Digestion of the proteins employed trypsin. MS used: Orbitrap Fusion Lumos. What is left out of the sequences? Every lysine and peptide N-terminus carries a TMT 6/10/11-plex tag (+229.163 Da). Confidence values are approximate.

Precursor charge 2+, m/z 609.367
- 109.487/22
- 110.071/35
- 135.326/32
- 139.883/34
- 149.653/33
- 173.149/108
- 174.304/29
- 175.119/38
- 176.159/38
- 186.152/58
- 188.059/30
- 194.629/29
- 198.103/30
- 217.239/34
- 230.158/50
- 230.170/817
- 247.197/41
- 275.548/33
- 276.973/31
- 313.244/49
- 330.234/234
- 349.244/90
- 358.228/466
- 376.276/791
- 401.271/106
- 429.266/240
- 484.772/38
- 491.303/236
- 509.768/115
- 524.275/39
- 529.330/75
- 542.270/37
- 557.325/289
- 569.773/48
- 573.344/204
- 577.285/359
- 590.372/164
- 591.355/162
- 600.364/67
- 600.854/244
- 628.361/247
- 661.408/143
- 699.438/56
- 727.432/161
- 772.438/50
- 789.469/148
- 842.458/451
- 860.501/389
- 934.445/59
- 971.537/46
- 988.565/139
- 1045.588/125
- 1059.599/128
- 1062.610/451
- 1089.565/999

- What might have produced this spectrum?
  QAQAVDK - very high

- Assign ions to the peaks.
  376.276 [y1], 491.303 [y2], 590.372 [y3], 661.408 [y4], 789.469 [y5], 860.501 [y6], 358.228 [b1], 429.266 [b2], 557.325 [b3], 628.361 [b4], 727.432 [b5], 842.458 [b6], 573.344 [y3-17], 772.438 [y5-17], 330.234 [a1], 401.271 [a2], 529.330 [a3], 699.438 [a5], 600.364 [precursor-18^2], 600.854 [precursor-17^2], 230.170 [tag ion]

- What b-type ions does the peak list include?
  b1, b2, b3, b4, b5 and b6.

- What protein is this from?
  ADP-ribosylation factor GTPase-activating protein 3 (A0A8C0MA44), residues 417 to 423 (not unique: other genes encoding it, 3).

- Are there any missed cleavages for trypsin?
  Missed sites: 0.